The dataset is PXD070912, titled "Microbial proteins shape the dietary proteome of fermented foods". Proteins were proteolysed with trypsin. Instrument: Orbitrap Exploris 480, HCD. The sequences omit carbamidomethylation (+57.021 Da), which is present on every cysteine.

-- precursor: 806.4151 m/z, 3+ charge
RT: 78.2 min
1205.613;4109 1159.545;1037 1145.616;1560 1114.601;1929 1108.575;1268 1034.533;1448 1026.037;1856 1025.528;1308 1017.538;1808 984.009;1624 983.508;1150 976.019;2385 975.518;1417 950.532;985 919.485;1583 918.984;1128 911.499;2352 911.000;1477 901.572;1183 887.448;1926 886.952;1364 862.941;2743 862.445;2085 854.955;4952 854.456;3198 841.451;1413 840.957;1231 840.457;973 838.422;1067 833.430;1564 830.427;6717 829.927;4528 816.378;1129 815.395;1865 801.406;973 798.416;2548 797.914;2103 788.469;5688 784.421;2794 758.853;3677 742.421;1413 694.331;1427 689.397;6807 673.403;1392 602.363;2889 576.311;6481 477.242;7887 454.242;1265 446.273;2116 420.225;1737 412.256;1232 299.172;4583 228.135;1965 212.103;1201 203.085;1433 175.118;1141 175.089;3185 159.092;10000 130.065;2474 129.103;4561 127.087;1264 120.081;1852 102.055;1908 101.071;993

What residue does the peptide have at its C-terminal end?
That is arginine (R).

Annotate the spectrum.
immonium Q (101.071); immonium E (102.055); a2 (175.089); y1 (175.118); b2 (203.085); int. GLQ (299.172); y4 (420.225); y5 (477.242); y6 (576.311); y7 (689.397); b13++ (694.331); b14++ (758.853); y8 (788.469); b15++ (815.395); y18++ (950.532); y11 (1145.616); b11 (1159.545)

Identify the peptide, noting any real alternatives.
AMEDAGLQKSQIDEIVLVGGSTR
Estimated probability: 99%

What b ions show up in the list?
b2, b11, b13, b14 and b15.

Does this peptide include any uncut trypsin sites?
1: after K9.